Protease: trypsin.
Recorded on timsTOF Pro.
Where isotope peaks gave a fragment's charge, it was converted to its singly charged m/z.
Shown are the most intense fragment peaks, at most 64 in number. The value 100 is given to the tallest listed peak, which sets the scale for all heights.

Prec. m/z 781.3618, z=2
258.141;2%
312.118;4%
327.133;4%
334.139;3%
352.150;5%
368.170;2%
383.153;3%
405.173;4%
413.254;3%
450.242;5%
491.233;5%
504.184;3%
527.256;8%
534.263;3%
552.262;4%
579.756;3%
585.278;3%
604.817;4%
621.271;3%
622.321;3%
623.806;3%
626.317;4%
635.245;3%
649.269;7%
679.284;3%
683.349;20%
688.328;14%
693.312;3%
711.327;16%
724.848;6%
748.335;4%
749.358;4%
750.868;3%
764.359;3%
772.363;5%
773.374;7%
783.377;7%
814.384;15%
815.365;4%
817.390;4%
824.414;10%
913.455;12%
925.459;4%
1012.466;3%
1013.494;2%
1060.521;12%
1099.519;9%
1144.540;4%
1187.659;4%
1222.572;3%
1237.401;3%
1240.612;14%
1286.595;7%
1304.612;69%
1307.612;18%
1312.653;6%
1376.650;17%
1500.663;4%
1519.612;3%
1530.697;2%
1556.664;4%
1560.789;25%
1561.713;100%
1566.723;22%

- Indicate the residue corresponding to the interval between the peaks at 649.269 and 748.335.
  A difference of 99.066 is observed; it matches valine (V), residue mass 99.068.

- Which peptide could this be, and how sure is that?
  ADAPM(+15.99)FVMGVNHEK
Confidence: 0.99
Also possible: none in contention

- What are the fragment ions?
  y4 = 527.256, y5 = 626.317, y6 = 683.349, y7 = 814.384, y8 = 913.455, y9 = 1060.521, y11 = 1304.612, y12++ = 688.328, b6 = 649.269, b7 = 748.335, y2-H2O = 258.141, y11-CH4SO = 1240.612, y11-H2O = 1286.595, b12-CH4SO = 1222.572, a6 = 621.271, precursor-CH4SO++ = 749.358, precursor-H2O++ = 772.363, precursor = 1561.713, PM(+15.99)FV internal = 491.233

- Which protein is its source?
  Glyceraldehyde-3-phosphate dehydrogenase (Gapdh, P16858), residues 124 to 137; the same sequence is also encoded elsewhere (other genes: 3).

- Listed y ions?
  y4, y5, y6, y7, y8, y9, y11 and y12.

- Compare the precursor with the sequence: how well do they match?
  The m/z should be 781.3605 in theory, so the error is +1.6 ppm.